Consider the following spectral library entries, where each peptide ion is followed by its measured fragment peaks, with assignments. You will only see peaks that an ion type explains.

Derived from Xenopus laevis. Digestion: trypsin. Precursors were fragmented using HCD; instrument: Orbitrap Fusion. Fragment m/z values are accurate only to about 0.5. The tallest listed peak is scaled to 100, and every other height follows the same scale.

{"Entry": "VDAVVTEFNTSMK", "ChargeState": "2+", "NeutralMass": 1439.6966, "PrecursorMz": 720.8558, "mass_to_charge": [129.05, 187.11, 215.05, 286.11, 357.26, 365.12, 385.14, 466.24, 580.17, 727.31, 728.30, 856.34, 857.33, 940.41, 957.33, 958.35, 1038.57, 1056.44, 1057.44, 1155.43, 1156.48, 1226.58], "intensity": [14, 21, 51, 100, 31, 7, 37, 10, 8, 29, 8, 16, 9, 7, 72, 45, 7, 60, 47, 13, 9, 8], "assignment": ["y1-H2O+", "a2+", "b2+", "b3+", "a4+", "y3+", "b4+", "y4+ or b5-H2O+", "y5+", "y6+", "y6+ isotope", "y7+", "y7+ isotope", "y8-NH3+", "y8+", "y8+ isotope", "y9-H2O+", "y9+", "y9+ isotope", "y10+", "y10+ isotope", "y11+"]}
Conf.: 0.99

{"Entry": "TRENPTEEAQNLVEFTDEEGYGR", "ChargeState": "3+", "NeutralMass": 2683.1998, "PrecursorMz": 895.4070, "mass_to_charge": [452.24, 479.37, 501.31, 579.10, 581.28, 635.95, 692.53, 693.27, 710.29, 825.38, 828.37, 926.37, 927.38, 957.38, 958.34, 1028.50, 1029.50, 1073.42, 1074.41, 1083.62, 1128.55, 1156.48, 1157.49, 1184.49, 1185.53, 1202.47, 1270.55, 1271.60, 1301.49, 1302.50], "intensity": [29, 37, 39, 20, 21, 65, 82, 33, 33, 42, 36, 49, 33, 38, 30, 36, 21, 59, 45, 23, 45, 31, 23, 22, 23, 100, 27, 25, 65, 56], "assignment": ["y4+", "b8++", "b4+", "b10++", "y5+", "b11++", "b12++", "y6-NH3+", "y6+", "y7+", "b7+", "y8+", "y8+ isotope", "b8+", "b8+ isotope", "b9+", "b9+ isotope", "y9+", "y9+ isotope", "y19-H2O++", "a10+", "b10+", "b10+ isotope", "y10-H2O+", "y10-NH3+", "y10+", "b11+", "b11+ isotope", "y11+", "y11+ isotope"]}
Conf.: 0.99